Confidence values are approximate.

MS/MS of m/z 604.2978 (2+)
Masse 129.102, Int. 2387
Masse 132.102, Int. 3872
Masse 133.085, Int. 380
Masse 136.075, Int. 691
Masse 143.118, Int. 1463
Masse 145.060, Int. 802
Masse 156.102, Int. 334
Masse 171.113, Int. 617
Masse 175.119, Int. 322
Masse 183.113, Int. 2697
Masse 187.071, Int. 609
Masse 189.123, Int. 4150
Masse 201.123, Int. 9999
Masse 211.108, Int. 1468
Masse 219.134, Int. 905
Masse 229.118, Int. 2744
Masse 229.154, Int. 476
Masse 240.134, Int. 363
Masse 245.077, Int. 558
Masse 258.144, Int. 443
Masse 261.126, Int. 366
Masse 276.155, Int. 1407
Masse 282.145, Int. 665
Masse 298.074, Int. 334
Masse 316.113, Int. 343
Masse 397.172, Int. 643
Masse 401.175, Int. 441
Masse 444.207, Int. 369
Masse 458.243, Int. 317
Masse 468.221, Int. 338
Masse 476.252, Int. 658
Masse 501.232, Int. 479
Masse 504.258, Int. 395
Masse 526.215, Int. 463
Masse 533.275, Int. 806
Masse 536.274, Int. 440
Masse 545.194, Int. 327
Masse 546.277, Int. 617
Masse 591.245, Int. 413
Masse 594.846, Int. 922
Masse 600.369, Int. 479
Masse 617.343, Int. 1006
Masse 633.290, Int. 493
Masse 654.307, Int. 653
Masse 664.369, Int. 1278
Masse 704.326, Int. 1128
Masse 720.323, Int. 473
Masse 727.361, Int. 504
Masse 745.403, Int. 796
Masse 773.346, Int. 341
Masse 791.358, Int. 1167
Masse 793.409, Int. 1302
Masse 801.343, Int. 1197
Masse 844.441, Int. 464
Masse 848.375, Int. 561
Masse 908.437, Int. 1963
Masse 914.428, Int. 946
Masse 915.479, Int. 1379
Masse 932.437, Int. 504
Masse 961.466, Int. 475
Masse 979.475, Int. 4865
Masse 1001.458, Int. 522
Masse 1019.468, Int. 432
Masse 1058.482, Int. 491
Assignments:
  132.102 y1
  189.123 y2
  276.155 y3
  536.274 y5
  664.369 y6
  793.409 y7
  908.437 y8
  979.475 y9
  229.118 b2
  932.437 b8
  1019.468 b9
  171.113 y2-H2O
  258.144 y3-H2O
  600.369 y6-CH4SO
  844.441 y8-CH4SO
  915.479 y9-CH4SO
  961.466 y9-H2O
  211.108 b2-H2O
  282.145 b3-H2O
  397.172 b4-H2O
  526.215 b5-H2O
  654.307 b6-H2O
  801.343 b7-H2O
  401.175 b7-H2O²⁺
  914.428 b8-H2O
  1001.458 b9-H2O
  501.232 b9-H2O²⁺
  1058.482 b10-H2O
  201.123 a2
  145.060 internal SG
  187.071 internal AD
  245.077 internal DE
  261.126 internal M[Oxidation]L
  316.113 internal ADE
  444.207 internal ADEK
  476.252 internal KM[Oxidation]LS
Rank 1: EVADEKM[Oxidation]LSGL [almost certain, 99%]
PTMs: oxidation on M7 | Monoisotopic mass: 1206.5802 Da | Intensity explained: 70% | Bonds covered: 8 of 10 | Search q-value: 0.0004 | Observed mass: 1206.581 Da | Order not fixed by the main ion series: E1-V2, M7-L8

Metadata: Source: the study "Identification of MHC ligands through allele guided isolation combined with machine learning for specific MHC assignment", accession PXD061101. The sample was sourced from Homo sapiens. W6/32 immunoprecipitation of MHC class I from CHAPS lysates, TFA elution, split onto C18 Sep-Pak with 5/20/35/50% ACN or sequential elution, C18 desalting; nanoLC (EASY-nLC 1200, C18-AQ, 44 min) on Orbitrap Exploris 480 / Q Exactive, DDA. Peptides analyzed as is, no protease digest. Precursor fragmentation: HCD.